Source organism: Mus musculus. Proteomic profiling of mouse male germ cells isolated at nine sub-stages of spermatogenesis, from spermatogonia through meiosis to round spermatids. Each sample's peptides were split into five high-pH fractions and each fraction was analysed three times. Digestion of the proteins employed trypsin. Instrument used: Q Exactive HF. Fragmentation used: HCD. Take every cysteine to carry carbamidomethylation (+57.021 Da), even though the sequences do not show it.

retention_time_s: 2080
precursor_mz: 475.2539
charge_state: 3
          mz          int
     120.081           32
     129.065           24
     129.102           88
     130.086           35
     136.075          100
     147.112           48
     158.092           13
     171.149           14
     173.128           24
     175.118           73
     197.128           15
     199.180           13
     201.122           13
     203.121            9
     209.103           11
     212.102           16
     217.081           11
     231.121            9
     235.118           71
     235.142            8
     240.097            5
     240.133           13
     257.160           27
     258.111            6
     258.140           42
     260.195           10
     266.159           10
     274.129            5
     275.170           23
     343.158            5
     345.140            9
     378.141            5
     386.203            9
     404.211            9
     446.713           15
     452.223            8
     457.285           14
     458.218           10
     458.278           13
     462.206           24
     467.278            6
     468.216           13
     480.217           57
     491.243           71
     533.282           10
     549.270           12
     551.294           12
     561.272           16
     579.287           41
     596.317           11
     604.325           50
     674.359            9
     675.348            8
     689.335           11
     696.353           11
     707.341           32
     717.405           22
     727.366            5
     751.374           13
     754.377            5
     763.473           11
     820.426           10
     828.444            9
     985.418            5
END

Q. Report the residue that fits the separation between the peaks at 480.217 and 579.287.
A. The gap comes to 99.070. The residue that fits is valine (V), residue mass 99.068.

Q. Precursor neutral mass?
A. Evaluating 3 × (m/z − 1.00728) gives 1422.740 Da.

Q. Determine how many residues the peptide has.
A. Number of residues: 13.

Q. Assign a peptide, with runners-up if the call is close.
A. HPSTGVQLLSEQK
Probability: 99%

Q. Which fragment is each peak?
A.
  129.10 y1-H2O
  130.09 y1-NH3
  147.11 y1
  173.13 int. LS-CO
  201.12 int. LS
  212.10 b4 2+
  217.08 int. SE
  235.12 b2
  257.16 y2-H2O
  258.14 y2-NH3
  275.17 y2
  343.16 int. PSTG
  345.14 int. SEQ
  386.20 y3-H2O
  404.21 y3
  452.22 a5
  462.21 b5-H2O
  480.22 b5
  491.24 y4
  551.29 a6
  561.27 b6-H2O
  579.29 b6
  604.33 y5
  689.34 b7-H2O
  707.34 b7
  717.41 y6
  820.43 b8
  828.44 y7-NH3

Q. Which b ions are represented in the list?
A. b2, b4, b5, b6, b7 and b8.

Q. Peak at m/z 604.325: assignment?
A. m/z 604.325 represents y5, namely the last 5 residues (LSEQK), charge 1+.

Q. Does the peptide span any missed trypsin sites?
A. No missed sites.

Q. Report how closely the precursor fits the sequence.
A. From the calculated m/z, 475.2562, an error of -4.8 ppm follows.